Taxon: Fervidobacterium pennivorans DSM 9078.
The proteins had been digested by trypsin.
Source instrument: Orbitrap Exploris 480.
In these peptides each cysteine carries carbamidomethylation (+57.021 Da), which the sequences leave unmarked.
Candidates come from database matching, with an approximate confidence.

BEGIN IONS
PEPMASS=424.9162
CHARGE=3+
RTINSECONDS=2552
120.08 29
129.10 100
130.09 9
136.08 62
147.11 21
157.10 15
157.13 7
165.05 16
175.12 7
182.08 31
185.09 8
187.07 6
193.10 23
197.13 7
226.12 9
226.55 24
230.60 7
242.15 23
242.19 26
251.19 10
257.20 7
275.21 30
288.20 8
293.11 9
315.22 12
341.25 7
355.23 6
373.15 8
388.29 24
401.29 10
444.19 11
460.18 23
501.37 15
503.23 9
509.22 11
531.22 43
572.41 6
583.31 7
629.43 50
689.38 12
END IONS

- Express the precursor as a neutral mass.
  Taking the proton mass 1.00728 off the m/z and then multiplying by 3 gives 1271.727 Da.

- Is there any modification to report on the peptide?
  Yes. The peptide carries the following: oxidation on M4.

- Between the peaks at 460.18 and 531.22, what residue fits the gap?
  The gap equals 71.04 and corresponds to alanine (A), which has a residue mass of 71.04.

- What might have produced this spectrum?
  SPQM[Oxidation]ALGAIIKK (99%)

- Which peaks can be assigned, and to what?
  y1-H2O 129.10
y1-NH3 130.09
y1 147.11
a2 157.10
b2 185.09
internal ALG 242.15
y4^2 251.19
y2-H2O 257.20
y2 275.21
y6^2 315.22
internal LGAI 355.23
internal PQM[Oxidation] 373.15
y3 388.29
internal PQM[Oxidation]A 444.19
b4 460.18
y4 501.37
a5 503.23
b5 531.22
y5 572.41
y6 629.43

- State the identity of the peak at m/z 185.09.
  Peak m/z 185.09 -> b2: the first 2 residues (SP), charge 1+.

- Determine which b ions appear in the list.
  b2, b4 and b5.